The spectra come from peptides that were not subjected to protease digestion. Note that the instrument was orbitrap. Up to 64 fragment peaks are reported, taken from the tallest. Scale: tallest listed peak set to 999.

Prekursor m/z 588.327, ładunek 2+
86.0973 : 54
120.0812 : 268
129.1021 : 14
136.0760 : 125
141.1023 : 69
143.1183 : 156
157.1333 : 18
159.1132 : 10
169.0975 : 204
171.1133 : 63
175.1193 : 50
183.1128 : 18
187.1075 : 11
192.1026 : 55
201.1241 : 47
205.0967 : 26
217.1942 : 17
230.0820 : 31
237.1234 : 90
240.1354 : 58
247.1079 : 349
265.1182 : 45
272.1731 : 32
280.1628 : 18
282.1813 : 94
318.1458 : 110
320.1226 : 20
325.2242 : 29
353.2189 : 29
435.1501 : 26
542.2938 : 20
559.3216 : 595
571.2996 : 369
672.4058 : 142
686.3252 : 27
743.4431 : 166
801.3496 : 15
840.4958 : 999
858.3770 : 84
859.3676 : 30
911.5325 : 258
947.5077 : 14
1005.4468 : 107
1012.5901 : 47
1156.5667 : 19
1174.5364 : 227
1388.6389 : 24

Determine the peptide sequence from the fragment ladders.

The precursor's neutral mass is 1174.639 Da, given m/z 588.327 and charge 2+.

y series, C-terminal end first, starting from the mass of water plus a proton (19.018):
y1 175.1193: +156.1015 = R
y ion 559.3216: +384.2023 = a gap, left open
y ion 672.4058: +113.0842 = L/I
y ion 743.4431: +71.0373 = A
y ion 840.4958: +97.0527 = P
y ion 911.5325: +71.0367 = A
y ion 1012.5901: +101.0576 = T
What is left from the last y ion to MH+: 163.06 = Y

Reading, N- to C-terminus: YTAPAL<384.2023>R (unresolved stretches are given as masses). L stands for leucine or isoleucine, which have the same mass.

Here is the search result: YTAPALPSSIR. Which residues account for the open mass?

PSSI accounts for the 384.2023 gap (calc. 384.201).
Total: 1174.635 Da calculated, 1174.639 Da from the precursor.

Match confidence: 0.99
Peaks accounted for:
y1 175.1193
y5 559.3216
y5^2 280.1628
y6 672.4058
y7 743.4431
y8 840.4958
y9 911.5325
y10 1012.5901
b2 265.1182
y5-NH3 542.2938
b2-H2O 247.1079
b3-H2O 318.1458
a2 237.1234
int(AP-CO) 141.1023
int(AP) 169.0975
int(SI-H2O) 183.1128
int(SI) 201.1241
int(APA) 240.1354
int(PAL) 282.1813
int(APAL) 353.2189
imm L/I 86.0973
imm Y 136.0760